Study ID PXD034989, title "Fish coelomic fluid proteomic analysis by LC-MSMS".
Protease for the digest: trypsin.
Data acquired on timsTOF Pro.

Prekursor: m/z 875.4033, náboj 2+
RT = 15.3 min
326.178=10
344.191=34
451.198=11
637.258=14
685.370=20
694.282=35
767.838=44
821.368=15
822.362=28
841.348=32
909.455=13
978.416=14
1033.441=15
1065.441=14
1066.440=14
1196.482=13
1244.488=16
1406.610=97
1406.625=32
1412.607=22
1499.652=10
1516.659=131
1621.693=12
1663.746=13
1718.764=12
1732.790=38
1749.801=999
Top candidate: SKQPIMSHFGGEGC(cam)SK
Match probability: 99%
Modified residues: carbamidomethylation on C14
Monoisotopic mass: 1748.7974 Da
Mass error: -3.1 ppm
Share of listed intensity explained: 84%
Bond coverage: 10 of 15
Precursor neutral mass: 1748.792 Da
Order not fixed by the main ion series: S1-K2, P4-I5, G11-E12, G13-C14, S15-K16
Interpreted peaks:
m/z 326.178: b3-H2O+
m/z 344.191: b3+
m/z 451.198: y4+
m/z 637.258: y6+
m/z 685.370: b6+
m/z 694.282: y7+
m/z 767.838: y14++
m/z 841.348: y8+
m/z 909.455: b8+
m/z 978.416: y9+
m/z 1065.441: y10+
m/z 1066.440: y10+ isotope
m/z 1196.482: y11+
m/z 1406.625: y13+
m/z 1499.652: b14-NH3+
m/z 1516.659: b14+
m/z 1749.801: prec+